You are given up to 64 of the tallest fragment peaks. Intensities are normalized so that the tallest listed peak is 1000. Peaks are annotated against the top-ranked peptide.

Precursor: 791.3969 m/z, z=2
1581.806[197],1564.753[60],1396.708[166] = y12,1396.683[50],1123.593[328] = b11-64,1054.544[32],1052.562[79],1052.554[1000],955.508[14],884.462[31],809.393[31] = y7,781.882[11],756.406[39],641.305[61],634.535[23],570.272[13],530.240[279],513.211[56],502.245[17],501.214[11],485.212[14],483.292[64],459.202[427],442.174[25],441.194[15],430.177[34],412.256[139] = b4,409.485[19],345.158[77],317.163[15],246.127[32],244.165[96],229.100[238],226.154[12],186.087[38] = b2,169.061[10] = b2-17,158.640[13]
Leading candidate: QGIIDM[+15.9949]VLATEM[+15.9949]TK (prob. 60%)
Neutral mass: 1580.779 Da

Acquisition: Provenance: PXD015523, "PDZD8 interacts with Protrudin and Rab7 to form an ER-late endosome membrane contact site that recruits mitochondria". Sample source (organism): Homo sapiens. The sample: strain: HCT116; material: cells; treatment: DSP crosslinking; extract: immunoprecipitation, on-bead tryptic digest. Enzyme: trypsin. Measured on Q Exactive Plus. These are deconvoluted peaks, so an ion of higher charge, the precursor included, can appear at its 1+ m/z.